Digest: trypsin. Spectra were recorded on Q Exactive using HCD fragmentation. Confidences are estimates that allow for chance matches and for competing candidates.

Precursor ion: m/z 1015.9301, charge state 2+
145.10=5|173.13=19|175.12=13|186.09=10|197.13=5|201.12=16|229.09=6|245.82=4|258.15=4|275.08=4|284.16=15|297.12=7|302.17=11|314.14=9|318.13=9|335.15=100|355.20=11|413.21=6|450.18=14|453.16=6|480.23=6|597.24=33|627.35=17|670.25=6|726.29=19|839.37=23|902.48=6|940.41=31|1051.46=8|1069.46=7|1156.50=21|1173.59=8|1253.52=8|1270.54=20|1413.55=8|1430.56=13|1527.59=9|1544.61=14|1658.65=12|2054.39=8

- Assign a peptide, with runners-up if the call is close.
  SLTANNC(+57.02)NSETLEFDC(+57.02)R
Estimated probability: 99%

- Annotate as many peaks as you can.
  335.15 → y2
597.24 → y4
940.41 → y7
839.37 → y6
1156.50 → y9
1270.54 → y10
726.29 → y5
173.13 → a2
201.12 → b2
284.16 → b3-H2O
450.18 → y3
1544.61 → y12
175.12 → y1
1430.56 → y11
1658.65 → y13
355.20 → b4-H2O
302.17 → b3
186.09 → internal AN
1527.59 → y12-NH3
318.13 → y2-NH3
1069.46 → y8
229.09 → internal NN
275.08 → internal NC(+57.02)

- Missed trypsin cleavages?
  No, none.

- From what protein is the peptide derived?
  DUF7707 domain-containing protein (MMYC01_202339, A0A175WFM6), residues 52 to 68.